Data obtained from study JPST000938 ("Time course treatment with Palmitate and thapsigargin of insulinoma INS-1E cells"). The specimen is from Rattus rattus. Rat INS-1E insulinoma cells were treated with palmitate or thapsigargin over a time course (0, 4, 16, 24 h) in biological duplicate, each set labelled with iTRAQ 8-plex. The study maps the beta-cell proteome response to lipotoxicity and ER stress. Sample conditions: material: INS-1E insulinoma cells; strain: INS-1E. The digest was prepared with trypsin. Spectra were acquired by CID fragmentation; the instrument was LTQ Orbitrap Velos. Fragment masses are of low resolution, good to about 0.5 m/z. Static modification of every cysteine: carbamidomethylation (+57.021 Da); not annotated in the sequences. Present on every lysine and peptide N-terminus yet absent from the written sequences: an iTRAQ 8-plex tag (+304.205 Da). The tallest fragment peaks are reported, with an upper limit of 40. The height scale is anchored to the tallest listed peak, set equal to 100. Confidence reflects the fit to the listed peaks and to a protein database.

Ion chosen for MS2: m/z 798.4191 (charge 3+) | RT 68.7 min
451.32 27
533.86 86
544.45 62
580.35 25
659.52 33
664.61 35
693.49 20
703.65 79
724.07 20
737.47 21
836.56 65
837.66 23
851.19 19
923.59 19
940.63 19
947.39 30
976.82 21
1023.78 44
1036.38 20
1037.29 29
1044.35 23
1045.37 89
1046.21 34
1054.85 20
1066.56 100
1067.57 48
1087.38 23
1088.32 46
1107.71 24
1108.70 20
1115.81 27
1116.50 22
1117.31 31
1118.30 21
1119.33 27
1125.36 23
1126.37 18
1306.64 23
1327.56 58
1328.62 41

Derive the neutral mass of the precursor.
Subtract 1.00728 from the m/z and multiply the result by 3: 2392.235 Da.

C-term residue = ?
Lysine [K].

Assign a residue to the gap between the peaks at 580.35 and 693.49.
Spacing 113.14 -> leucine or isoleucine (L/I), residue mass 113.08.

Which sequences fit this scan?
FLTAVSM[Oxidation]EQPEM[Oxidation]LEK (prob. 0.99)

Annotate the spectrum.
y1 at 451.32, y6 2+ at 533.86, y2 at 580.35, b9 2+ at 664.61, y3 at 693.49, b4 at 737.47, b5 at 836.56, b5 isotope at 837.66, b12 2+ at 851.19, b6 at 923.59, y6 at 1066.56, y6 isotope at 1067.57, y8-NH3 at 1306.64, b9 at 1327.56, b9 isotope at 1328.62